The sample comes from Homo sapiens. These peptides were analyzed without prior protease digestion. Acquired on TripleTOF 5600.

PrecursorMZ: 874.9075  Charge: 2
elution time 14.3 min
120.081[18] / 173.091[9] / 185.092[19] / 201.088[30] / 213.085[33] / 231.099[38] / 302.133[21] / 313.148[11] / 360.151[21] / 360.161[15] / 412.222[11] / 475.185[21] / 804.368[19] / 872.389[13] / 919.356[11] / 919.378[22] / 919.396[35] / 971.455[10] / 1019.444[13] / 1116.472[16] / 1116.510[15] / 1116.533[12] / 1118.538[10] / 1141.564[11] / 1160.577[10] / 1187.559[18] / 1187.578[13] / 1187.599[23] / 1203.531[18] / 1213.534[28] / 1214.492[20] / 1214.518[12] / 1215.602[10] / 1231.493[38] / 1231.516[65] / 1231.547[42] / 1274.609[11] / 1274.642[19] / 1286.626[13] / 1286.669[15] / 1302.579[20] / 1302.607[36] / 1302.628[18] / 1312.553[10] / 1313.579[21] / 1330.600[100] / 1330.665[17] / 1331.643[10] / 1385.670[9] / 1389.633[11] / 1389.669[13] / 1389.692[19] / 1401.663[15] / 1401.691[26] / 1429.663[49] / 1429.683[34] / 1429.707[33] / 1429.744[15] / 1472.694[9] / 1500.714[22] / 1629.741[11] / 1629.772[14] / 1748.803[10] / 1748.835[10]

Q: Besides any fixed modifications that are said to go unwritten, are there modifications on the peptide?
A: No, there is none to report.

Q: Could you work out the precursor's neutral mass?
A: 1747.800 Da, found by subtracting 1.00728 from the m/z and multiplying the difference by 2.

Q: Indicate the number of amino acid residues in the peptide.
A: Its length is 16 residues.

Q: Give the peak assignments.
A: 1160.577: y11, 1274.642: y12, 1389.669: y13, 213.085: b2, 360.151: b3, 475.185: b4, 919.396: b8, 1231.547: b11, 1330.600: b12, 1429.663: b13, 1500.714: b14, 1629.741: b15, 231.099: y2-H2O, 302.133: y3-H2O, 1213.534: b11-H2O, 1214.518: b11-NH3, 1313.579: b12-NH3, 185.092: a2, 1302.607: a12, 1748.803: precursor, 173.091: internal AE-CO, 201.088: internal AE, 412.222: internal PSQV, 120.081: imm F

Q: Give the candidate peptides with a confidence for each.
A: DPFDNSSRPSQVVAET
Reliability: firm

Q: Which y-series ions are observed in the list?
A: y11, y12 and y13.